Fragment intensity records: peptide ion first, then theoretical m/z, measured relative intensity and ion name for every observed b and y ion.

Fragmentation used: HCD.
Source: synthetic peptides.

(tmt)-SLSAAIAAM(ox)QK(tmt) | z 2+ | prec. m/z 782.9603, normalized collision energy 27
317.202 50 b1
376.276 50 y1
430.286 100 b2
517.318 50 b3
588.355 50 b4
659.393 100 b5
772.477 100 b6
793.444 50 y5
843.514 50 b7

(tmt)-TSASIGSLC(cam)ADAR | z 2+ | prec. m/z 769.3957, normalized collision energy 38
175.119 17 y1
246.156 100 y2
331.218 11 b1
361.183 2 y3
418.250 10 b2
432.220 2 y4
489.287 10 b3
576.319 18 b4
592.251 2 y5
689.403 7 b5
705.335 1 y6
746.425 7 b6
792.367 1 y7
833.457 11 b7
849.388 7 y8
946.541 4 b8
962.472 3 y9
1049.504 4 y10
1106.571 2 b9
1120.542 3 y11
1177.608 1 b10
1207.574 6 y12
1292.635 8 b11
1363.672 2 b12

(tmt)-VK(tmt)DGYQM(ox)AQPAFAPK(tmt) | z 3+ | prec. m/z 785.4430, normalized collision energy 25
401.265 12 b3++
430.266 12 y6++
473.328 29 y2
494.295 1 y7++
544.366 10 y3
575.337 4 b6++
648.855 8 b7++
684.373 12 b8++
691.434 10 y4
748.403 100 b9++
748.892 66 y11++
762.471 3 y5
796.929 1 b10++
801.523 1 b3
832.448 10 b11++
859.524 51 y6
905.982 5 b12++
941.500 10 b13++
987.582 3 y7
1058.620 1 y8
1495.798 1 b9